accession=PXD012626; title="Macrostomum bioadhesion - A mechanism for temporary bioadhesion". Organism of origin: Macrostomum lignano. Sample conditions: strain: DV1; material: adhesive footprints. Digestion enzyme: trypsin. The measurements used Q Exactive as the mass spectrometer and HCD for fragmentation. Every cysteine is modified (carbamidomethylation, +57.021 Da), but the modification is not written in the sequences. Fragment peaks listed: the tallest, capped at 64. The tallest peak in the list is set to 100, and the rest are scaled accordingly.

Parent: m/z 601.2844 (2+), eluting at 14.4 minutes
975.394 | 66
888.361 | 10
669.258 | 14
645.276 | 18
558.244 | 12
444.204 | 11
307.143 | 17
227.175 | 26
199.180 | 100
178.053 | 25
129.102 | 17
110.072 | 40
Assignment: LISGGESGGHCK (high, 99%)
Mods: only the fixed ones; Formula: C48H80N16O18S; Calculated monoisotopic mass: 1200.5557 Da; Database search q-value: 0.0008; Order not shown by the fragments: G4-E6, C11-K12
Ions assigned: imm H 110.072, y(1)-H2O 129.102, a(2) 199.180, b(2) 227.175, y(2) 307.143, y(3) 444.204, y(5) 558.244, y(6) 645.276, y(9) 888.361, y(10) 975.394